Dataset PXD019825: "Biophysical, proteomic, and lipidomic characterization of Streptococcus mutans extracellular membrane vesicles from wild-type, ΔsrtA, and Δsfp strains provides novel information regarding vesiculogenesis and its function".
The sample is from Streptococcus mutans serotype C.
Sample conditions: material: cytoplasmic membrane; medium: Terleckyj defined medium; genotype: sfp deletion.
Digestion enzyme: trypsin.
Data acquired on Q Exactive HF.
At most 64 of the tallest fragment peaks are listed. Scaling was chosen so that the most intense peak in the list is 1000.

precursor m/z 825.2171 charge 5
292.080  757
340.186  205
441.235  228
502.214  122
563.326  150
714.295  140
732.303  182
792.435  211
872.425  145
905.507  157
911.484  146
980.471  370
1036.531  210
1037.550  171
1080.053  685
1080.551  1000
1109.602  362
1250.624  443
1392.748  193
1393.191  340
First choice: MC[+57.0215]PIETPEGPNIGLINNLSSYGHLNKYGFIQTPYRK 90%
Mods: carbamidomethylation on C2
Elemental formula: C185H285N49O54S2
Precursor mass error: -0.3 ppm
Bond coverage: 11 of 35
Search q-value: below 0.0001
From protein: DNA-directed RNA polymerase subunit beta (rpoB, Q8DS46)
Location: 518-553
Protein's organism: Streptococcus mutans
Stretches of unproven order: M1-C2, P3-I4, E5-T6, P7-I15, N16-L18, S20-Y21, G22-Y27, G28-F29, Q31-T32, P33-K36
Annotated peaks:
563.326 → y4
792.435 → y6
905.507 → y7
1109.602 → y9
911.484 → y15^2
1036.531 → y17^2
1080.053 → y18^2
1250.624 → y21^2
292.080 → b2
502.214 → b4
732.303 → b6
714.295 → b6-18
340.186 → internal PIE
441.235 → internal PIET
1080.551 → y18^2+i